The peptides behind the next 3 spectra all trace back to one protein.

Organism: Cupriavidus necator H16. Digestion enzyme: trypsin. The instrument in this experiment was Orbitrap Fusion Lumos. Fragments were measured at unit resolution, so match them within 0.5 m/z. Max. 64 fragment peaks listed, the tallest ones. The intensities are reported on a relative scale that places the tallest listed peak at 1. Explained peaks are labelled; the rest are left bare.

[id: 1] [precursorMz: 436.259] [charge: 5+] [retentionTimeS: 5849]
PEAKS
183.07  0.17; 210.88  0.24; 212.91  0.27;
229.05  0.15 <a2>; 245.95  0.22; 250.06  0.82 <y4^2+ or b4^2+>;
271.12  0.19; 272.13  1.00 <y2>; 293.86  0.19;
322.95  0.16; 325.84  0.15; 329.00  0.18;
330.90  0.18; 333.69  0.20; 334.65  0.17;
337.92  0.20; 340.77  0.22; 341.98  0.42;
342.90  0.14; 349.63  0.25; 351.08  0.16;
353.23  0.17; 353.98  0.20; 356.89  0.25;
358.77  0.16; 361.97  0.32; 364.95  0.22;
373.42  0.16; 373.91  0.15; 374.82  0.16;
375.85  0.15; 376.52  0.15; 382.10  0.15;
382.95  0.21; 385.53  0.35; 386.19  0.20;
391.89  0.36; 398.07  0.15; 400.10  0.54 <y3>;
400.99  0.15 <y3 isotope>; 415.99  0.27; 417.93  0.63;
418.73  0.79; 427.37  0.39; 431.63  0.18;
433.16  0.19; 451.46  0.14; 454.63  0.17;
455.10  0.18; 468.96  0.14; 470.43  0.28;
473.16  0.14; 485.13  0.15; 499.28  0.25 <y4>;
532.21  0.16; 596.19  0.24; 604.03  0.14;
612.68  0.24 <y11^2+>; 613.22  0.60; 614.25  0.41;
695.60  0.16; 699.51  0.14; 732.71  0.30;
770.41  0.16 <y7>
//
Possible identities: {"KKQLDIVKPEDLGVDVKPR": 0.99}

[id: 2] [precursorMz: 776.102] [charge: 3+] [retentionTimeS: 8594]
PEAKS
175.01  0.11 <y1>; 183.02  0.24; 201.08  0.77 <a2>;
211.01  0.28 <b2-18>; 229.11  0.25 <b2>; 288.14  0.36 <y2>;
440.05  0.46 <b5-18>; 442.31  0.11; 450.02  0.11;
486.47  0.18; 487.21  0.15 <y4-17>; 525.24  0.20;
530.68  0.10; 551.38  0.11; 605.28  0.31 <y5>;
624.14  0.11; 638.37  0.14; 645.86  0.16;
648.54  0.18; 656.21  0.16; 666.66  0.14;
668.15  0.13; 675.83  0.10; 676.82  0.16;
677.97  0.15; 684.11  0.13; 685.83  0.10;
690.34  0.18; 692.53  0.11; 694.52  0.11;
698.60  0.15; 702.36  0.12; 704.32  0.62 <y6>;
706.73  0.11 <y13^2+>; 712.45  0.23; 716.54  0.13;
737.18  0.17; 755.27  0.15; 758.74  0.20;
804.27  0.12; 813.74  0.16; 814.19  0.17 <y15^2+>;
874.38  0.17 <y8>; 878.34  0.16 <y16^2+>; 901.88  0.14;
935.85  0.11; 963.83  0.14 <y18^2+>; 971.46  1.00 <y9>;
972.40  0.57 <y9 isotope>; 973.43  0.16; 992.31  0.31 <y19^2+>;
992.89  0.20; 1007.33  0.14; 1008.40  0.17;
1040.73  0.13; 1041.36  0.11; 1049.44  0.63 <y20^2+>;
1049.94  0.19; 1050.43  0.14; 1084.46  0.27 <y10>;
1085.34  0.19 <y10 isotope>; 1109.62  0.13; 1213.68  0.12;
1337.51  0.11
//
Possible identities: {"EVDGGLETLSLKLPAVVTTDLR": 0.99}

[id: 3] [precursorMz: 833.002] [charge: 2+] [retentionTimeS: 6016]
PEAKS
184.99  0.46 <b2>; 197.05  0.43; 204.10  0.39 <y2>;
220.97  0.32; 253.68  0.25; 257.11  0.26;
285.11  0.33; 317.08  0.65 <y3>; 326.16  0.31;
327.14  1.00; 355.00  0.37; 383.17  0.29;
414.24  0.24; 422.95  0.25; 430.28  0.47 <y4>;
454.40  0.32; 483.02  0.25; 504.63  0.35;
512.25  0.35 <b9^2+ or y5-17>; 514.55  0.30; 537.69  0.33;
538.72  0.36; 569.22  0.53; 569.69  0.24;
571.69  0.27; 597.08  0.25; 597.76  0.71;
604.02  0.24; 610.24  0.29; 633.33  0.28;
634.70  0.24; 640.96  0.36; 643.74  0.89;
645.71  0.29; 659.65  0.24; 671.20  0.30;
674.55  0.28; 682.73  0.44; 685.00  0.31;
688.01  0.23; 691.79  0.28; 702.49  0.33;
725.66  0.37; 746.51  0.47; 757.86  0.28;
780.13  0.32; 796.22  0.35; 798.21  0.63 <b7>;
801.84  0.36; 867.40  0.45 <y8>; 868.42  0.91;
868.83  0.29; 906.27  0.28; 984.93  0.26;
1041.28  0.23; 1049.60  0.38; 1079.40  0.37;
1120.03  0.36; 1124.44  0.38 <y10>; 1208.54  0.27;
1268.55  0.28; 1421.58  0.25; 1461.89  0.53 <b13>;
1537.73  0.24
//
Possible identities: {"ALIDKEQPQLVILGK": 0.99}

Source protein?
Electron transfer flavoprotein subunit beta (fixA, Q0KDG0).

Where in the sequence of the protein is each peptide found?
ALIDKEQPQLVILGK (103-117), EVDGGLETLSLKLPAVVTTDLR (158-179), KKQLDIVKPEDLGVDVKPR (196-214).

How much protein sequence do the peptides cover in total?
Coverage 22% (56/249 residues).